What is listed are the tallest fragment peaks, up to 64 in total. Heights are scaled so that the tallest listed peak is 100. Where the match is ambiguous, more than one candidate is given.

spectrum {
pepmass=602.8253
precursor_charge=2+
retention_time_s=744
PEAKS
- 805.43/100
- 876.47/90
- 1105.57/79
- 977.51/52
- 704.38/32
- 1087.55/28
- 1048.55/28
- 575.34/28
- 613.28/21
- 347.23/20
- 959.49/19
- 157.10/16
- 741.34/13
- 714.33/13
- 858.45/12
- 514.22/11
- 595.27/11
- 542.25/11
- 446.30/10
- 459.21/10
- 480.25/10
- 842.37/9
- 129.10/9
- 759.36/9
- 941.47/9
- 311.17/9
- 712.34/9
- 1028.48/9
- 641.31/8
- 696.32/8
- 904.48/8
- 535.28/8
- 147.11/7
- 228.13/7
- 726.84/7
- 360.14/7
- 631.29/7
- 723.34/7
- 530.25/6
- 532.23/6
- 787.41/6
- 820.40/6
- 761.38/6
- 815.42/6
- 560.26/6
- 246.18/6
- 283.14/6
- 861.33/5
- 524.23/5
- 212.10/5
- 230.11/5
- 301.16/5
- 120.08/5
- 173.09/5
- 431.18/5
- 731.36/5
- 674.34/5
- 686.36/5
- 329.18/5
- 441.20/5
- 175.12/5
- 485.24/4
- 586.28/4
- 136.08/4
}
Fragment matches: y1 147.11, y2 246.18, y3 347.23, y4 446.30, y5 575.34, y6 704.38, y7 805.43, y8 876.47, y9 977.51, y10 1048.55, y11 1105.57, b2 157.10, b3 228.13, b4 329.18, y8-18 858.45, y9-18^2 480.25, y11-18 1087.55, b4-18 311.17, b8-18 741.34, a2 129.10, AT internal 173.09, GAT-18 internal 212.10, GAT internal 230.11, TEE internal 360.14, ATEE internal 431.18, TEEV internal 459.21
Rank 1: VGATATEEVTVK (confident)
PTMs: none
Elemental formula: C51H89N13O20
Backbone bonds with an ion: 11 of 11
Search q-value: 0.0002
From protein: 60S acidic ribosomal protein P0 (PPAR00522_LOCUS22097, A0A7S0YXH1)
Observed mass: 1203.636 Da

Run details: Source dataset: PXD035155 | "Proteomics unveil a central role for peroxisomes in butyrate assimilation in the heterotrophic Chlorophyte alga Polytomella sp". Species of origin: Polytomella sp. SAG 198.80. Recorded for this sample: strain: SAG 198.80; material: cells; medium: HBP medium with butyrate (1 gC/L); time: exponential growth phase. Digestion: trypsin. These spectra were measured on Q Exactive HF.